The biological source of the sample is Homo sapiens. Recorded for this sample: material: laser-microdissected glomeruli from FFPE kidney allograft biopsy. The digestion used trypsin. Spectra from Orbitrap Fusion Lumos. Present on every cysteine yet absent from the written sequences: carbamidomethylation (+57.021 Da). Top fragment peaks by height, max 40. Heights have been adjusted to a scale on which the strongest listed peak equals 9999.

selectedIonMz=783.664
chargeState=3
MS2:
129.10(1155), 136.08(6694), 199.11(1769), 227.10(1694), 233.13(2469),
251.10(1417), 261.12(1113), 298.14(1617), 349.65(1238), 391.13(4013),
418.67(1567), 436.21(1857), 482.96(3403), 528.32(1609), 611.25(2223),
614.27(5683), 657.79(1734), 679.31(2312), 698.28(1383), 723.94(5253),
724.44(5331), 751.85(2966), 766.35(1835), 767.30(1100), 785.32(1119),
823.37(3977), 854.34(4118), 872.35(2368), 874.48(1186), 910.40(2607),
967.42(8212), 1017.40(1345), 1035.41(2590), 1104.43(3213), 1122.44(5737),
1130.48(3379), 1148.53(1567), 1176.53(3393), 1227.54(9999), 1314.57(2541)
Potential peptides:
1) HGSGSGQSSSYSPYGSGSGWSSSR (99%)
Modified residues: none | Intensity explained: 68% | Cleavages seen: 13 of 23 | Organism: Homo sapiens | Precursor neutral mass: 2347.970 Da
Ions assigned: 1227.54 = y12+, 967.42 = y10+, 136.08 = Imm-Y, 1122.44 = b12+, 614.27 = y12++, 854.34 = b10-H2O+, 823.37 = y8+, 1130.48 = y11+, 1104.43 = b12-H2O+, 910.40 = y9+, 1035.41 = b11+, 1314.57 = y13+, 233.13 = internal PY-CO, 872.35 = b10+, 679.31 = y6+, 611.25 = b7+, 436.21 = y4+, 766.35 = y7+, 657.79 = y13++, 251.10 = internal SY, 698.28 = b8+, 1017.40 = b11-H2O+, 349.65 = b8++, 785.32 = b9+, 261.12 = internal PY